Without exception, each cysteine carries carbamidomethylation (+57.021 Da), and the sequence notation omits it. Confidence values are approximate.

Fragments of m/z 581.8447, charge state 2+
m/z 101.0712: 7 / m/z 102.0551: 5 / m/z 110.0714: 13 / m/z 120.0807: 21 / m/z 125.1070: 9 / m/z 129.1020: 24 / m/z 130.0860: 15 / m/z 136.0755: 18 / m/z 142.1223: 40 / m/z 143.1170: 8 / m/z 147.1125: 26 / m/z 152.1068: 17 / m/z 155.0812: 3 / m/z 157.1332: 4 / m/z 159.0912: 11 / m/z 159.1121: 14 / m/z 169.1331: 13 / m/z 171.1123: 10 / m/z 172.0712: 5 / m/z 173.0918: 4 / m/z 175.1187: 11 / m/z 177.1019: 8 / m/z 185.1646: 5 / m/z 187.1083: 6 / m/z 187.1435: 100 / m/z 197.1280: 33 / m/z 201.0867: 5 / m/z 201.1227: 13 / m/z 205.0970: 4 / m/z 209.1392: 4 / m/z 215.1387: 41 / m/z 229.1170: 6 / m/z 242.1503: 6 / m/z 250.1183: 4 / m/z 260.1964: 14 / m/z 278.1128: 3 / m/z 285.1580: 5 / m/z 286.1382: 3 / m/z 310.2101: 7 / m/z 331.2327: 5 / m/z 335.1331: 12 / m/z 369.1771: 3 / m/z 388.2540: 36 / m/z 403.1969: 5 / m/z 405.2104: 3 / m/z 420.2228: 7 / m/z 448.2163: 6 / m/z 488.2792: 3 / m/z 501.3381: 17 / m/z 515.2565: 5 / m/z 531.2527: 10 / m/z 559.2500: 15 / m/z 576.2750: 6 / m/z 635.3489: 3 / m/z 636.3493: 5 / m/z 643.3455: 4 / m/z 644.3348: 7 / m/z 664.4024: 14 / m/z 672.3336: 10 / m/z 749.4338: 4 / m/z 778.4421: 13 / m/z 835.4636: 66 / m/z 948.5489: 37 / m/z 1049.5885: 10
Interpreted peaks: 147.1125 -> y1, 260.1964 -> y2, 331.2327 -> y3, 388.2540 -> y4, 501.3381 -> y5, 664.4024 -> y6, 778.4421 -> y7, 835.4636 -> y8, 948.5489 -> y9, 1049.5885 -> y10, 215.1387 -> b2, 129.1020 -> y1-H2O, 130.0860 -> y1-NH3, 197.1280 -> b2-H2O, 310.2101 -> b3-H2O, 644.3348 -> b6-H2O, 187.1435 -> a2, 143.1170 -> LG-CO internal, 171.1123 -> LG internal, 172.0712 -> GN internal, 242.1503 -> IGA internal, 250.1183 -> NY-CO internal, 278.1128 -> NY internal, 335.1331 -> GNY internal, 405.2104 -> YIGA internal, 448.2163 -> LGNY internal, 136.0755 -> Imm-Y
Likeliest peptide: LTLGNYIGAIK
P(correct): 0.99
Other candidates: none close
Mods: none
Calculated mass: 1161.6758 Da
Explained intensity: 63%
Backbone bonds with an ion: 10 of 10
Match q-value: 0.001
Neutral mass: 1161.675 Da

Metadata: The digestion used trypsin. The measurements were made on Q Exactive. Where isotope peaks gave a fragment's charge, it was converted to its singly charged m/z.